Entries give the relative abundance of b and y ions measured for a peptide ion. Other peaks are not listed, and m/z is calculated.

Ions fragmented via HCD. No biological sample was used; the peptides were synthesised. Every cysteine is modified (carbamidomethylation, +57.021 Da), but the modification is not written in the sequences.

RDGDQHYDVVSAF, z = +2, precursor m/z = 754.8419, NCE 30
166.086 9 y1
237.123 6 y2
324.155 3 y3
355.154 8 b6 2+
436.686 9 b7 2+
444.184 12 b4
494.199 100 b8 2+
543.734 81 b9 2+
572.242 6 b5
593.268 32 b10 2+
619.278 2 y11 2+
636.784 18 b11 2+
672.302 5 b12 2+
709.301 11 b6
872.365 3 b7
987.391 9 b8
1086.460 7 b9
1185.528 7 b10

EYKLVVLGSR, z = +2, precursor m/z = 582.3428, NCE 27
293.113 6 b2
319.172 23 y3
421.208 10 b3
432.257 32 y4
436.290 52 y8 2+
517.821 29 y9 2+
531.325 71 y5
534.292 26 b4
630.393 100 y6
633.361 10 b5
743.477 81 y7
871.572 16 y8

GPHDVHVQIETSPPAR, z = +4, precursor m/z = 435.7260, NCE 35
155.081 3 b2
172.108 3 y3 2+
175.119 28 y1
220.634 34 y4 2+
246.156 7 y2
292.140 4 b3
322.151 14 b6 2+
343.209 100 y3
371.685 13 b7 2+
407.167 5 b4
435.714 83 b8 2+
440.262 69 y4
492.257 21 b9 2+
506.236 5 b5
527.294 6 y5
556.778 12 b10 2+
607.302 3 b11 2+
628.341 3 y6
643.295 13 b6
742.363 13 b7
870.422 6 b8
983.506 2 b9

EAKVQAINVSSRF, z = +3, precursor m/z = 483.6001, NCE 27
166.086 3 y1
201.087 1 b2
248.629 1 y4 2+
298.164 4 y5 2+
314.177 4 b6 2+
322.187 1 y2
355.185 2 y6 2+
370.719 1 b7 2+
409.219 20 y3
427.740 2 b8 2+
428.250 3 b4
477.274 2 b9 2+
496.251 100 y4
556.309 4 b5
564.306 1 b11 2+
595.320 39 y5
624.857 3 y11 2+
627.346 40 b6
660.375 1 y12 2+
709.363 93 y6
740.430 6 b7
822.447 3 y7
854.473 7 b8